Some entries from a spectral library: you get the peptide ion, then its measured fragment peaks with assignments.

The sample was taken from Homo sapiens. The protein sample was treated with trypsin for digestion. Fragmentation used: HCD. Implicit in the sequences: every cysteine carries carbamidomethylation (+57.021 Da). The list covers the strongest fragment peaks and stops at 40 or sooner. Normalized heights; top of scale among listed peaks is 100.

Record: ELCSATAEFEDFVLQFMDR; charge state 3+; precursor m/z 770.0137
102.056/5 <a1>
120.081/100 <Imm-F>
129.102/7
133.043/7 <Imm-C(cam)>
133.086/7
136.076/6
160.583/7
163.358/4
175.119/33 <y1>
177.112/4
185.163/5
201.087/6 <internal AE>
215.139/5 <a2>
247.145/5 <internal FV>
277.117/6 <internal EF>
290.146/7 <y2>
385.155/9 <b3-H2O>
392.141/8
421.186/9 <y3>
454.165/4
467.348/85
485.358/90
539.037/6
568.252/31 <y4>
679.286/9 <y5-NH3>
696.315/37 <y5>
809.395/64 <y6>
863.368/6
880.547/5
908.465/20 <y7>
916.475/4
1055.530/10 <y8>
1170.568/8 <y9>
1412.446/6
ID confidence: 0.99

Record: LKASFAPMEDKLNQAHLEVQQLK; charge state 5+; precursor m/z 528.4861
101.071/22 <Imm-Q>
110.072/48 <Imm-H>
120.081/100 <Imm-F>
129.102/100 <y1-H2O>
130.086/29 <y1-NH3>
136.076/22
147.113/50 <y1>
153.102/42
201.105/49 <internal PM-CO>
228.134/18 <internal LN>
229.100/23 <internal PM>
234.145/20
260.167/14
260.197/19 <y2>
273.176/42
295.686/27
462.234/18
463.729/27
506.018/46
506.269/57
512.795/14
518.772/31
547.326/23 <b5>
582.776/17
592.320/30
615.383/25 <y5>
618.363/31 <b6>
642.003/62 <y16+++>
654.353/30 <y11++>
666.015/25
666.354/35 <b12++>
674.355/72 <y17+++>
703.844/16
710.896/24 <y12++>
744.427/34 <y6>
817.905/14
832.459/19 <y14++>
857.515/27 <y7>
896.982/21 <y15++>
994.568/17 <y8>
ID confidence: 0.99